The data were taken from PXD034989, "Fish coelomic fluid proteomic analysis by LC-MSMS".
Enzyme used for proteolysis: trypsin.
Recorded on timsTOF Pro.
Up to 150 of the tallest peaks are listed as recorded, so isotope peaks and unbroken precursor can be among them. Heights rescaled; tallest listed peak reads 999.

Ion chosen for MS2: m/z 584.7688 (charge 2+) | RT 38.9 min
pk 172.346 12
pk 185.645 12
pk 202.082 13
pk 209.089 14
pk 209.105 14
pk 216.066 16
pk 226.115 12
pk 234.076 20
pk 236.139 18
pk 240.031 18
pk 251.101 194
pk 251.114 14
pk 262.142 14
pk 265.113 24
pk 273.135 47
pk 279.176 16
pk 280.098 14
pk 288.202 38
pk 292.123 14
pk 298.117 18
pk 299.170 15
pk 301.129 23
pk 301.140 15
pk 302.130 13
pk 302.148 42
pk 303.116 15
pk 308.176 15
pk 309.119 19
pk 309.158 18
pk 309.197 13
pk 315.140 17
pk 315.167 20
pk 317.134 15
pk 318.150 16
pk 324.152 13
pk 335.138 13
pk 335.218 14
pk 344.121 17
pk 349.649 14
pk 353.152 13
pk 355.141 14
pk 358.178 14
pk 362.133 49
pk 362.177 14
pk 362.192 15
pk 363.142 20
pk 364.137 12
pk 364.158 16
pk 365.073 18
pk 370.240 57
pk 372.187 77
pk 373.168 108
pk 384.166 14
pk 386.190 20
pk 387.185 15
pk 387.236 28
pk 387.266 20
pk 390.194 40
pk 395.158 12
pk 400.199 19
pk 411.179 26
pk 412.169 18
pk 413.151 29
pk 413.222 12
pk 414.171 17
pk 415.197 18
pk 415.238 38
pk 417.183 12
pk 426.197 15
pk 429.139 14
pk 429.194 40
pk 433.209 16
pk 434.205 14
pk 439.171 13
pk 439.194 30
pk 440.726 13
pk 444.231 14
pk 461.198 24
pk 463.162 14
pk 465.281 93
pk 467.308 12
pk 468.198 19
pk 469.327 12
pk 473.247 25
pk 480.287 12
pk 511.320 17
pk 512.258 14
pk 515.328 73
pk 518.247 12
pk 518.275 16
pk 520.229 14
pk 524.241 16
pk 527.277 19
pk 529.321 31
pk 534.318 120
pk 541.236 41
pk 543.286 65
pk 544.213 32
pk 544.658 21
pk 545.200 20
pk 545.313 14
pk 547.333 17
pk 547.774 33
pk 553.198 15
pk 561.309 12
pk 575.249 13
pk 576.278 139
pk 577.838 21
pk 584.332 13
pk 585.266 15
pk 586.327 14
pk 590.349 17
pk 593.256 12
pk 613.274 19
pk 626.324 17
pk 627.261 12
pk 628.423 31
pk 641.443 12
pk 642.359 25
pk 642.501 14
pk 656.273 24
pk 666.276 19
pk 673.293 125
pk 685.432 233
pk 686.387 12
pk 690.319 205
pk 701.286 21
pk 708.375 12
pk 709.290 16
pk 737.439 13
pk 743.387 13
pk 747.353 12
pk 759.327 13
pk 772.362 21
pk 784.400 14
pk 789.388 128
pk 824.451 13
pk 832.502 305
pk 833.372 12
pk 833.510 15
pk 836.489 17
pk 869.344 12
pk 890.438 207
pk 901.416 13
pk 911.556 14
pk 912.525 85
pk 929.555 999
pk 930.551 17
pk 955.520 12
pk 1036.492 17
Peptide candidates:
#1 DYTVNWQDK 99%
Theoretical neutral mass: 1167.5197 Da; Mass error: +2.9 ppm; Share of listed intensity explained: 26%; Backbone bonds with an ion: 6 of 8; Order not fixed by the main ion series: D1-Y2, D8-K9
Annotation:
y2: 262.142
y3: 390.194
y4: 576.278
y5: 690.319
y6: 789.388
y7: 890.438
b5: 593.256
y3-18: 372.187
y3-17: 373.168
y5-17: 673.293
y6-17: 772.362
y6-18^2+: 386.190
y8-18^2+: 518.247
b3-18: 362.133
b4-18: 461.198
b5-18: 575.249
a2: 251.101
internal TVN: 315.167
internal VNW: 400.199
internal NWQD: 544.213